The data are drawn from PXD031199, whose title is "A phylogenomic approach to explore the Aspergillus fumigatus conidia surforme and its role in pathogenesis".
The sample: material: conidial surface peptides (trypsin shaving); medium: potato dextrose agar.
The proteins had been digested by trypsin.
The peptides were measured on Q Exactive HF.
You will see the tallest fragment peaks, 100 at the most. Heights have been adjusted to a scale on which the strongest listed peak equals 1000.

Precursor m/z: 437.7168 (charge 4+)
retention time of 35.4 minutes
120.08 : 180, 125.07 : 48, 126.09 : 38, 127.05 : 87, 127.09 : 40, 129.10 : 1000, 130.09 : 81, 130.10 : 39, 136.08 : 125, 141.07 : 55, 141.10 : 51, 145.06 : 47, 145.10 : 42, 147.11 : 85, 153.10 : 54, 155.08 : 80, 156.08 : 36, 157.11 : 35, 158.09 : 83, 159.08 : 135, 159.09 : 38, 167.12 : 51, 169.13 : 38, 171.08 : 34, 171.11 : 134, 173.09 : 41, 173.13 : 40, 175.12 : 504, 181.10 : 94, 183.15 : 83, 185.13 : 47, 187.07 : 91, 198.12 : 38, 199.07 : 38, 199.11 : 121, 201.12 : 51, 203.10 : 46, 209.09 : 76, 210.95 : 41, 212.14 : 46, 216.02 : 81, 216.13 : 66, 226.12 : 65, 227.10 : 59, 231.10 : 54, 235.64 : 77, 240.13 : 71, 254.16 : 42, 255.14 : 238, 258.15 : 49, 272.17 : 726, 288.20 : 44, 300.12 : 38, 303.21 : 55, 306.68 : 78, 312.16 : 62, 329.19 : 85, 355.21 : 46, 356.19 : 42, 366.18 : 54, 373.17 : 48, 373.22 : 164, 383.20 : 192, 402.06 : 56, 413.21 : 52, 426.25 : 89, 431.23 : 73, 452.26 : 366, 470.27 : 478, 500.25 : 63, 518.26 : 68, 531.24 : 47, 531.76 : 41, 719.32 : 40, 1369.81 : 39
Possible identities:
  GSKGTSTEKDATDPTPR - 0.99
Mods: none; Mass error: -0.2 ppm; Source protein: MFS transporter, putative (NFIA_064420, A1D6D4); Protein positions: 229-245; Neutral mass: 1746.838 Da; Residues whose order the peaks leave open: G1-S2, K3-T5, T7-A11, T12-D13
Matched peaks: b2-H2O (127.05), internal GT-H2O (141.07), b2 (145.06), internal AT-CO (145.10), internal AT-H2O (155.08), y1-H2O (157.11), y1-NH3 (158.09), internal GT (159.08), internal PT-CO (171.11), internal AT (173.09), y1 (175.12), internal PT-H2O (181.10), internal DA (187.07), internal SK-H2O (198.12), internal PT (199.11), internal TE-CO (203.10), internal SK (216.13), internal TE (231.10), y4++ (235.64), internal EK-H2O (240.13), y2-H2O (254.16), b3-H2O (255.14), internal EK (258.15), y2 (272.17), b4-H2O (312.16), y3-H2O (355.21), y3-NH3 (356.19), internal EKD (373.17), y3 (373.22), b5-H2O (413.21), b5 (431.23), y4-H2O (452.26), y4 (470.27), b6-H2O (500.25), b6 (518.26), b11++ (531.76)